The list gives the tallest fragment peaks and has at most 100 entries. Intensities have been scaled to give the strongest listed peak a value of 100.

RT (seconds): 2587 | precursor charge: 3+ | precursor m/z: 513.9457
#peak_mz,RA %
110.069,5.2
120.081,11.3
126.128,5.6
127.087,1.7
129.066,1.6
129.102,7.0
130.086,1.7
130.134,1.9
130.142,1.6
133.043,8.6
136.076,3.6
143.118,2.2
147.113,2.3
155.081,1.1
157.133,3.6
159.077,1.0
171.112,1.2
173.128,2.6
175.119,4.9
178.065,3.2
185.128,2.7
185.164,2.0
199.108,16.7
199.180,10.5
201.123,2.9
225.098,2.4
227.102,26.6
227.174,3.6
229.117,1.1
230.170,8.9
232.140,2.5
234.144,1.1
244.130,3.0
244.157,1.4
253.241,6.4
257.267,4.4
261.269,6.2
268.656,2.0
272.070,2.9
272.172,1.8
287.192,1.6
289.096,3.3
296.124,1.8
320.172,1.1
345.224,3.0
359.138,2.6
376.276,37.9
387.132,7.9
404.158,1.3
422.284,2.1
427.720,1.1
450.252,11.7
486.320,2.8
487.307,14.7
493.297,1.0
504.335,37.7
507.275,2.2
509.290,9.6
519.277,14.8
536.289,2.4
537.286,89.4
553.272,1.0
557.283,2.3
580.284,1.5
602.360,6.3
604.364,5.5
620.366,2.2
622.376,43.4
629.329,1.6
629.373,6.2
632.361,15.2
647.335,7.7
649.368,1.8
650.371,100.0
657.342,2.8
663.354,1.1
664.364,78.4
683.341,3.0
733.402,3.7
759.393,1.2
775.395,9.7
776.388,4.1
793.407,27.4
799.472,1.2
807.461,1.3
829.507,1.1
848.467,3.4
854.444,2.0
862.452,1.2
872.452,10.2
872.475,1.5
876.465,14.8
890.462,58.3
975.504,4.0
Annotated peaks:
- 650.371: y_5
- 890.462: b_8
- 632.361: y_5-H2O
- 487.307: y_4
- 872.452: b_8-H2O
- 129.102: y_1-H2O
- 136.076: imm(Y)
- 201.123: b_2
- 173.128: a_2
- 147.113: y_1
- 130.086: y_1-NH3
- 244.157: y_4(2+)
Top hit: LSYAENVLYSRPK
ID confidence: 30%

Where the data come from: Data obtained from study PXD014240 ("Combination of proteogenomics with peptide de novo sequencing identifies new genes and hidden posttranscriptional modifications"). The sample was prepared from Sordaria macrospora. enzyme=trypsin.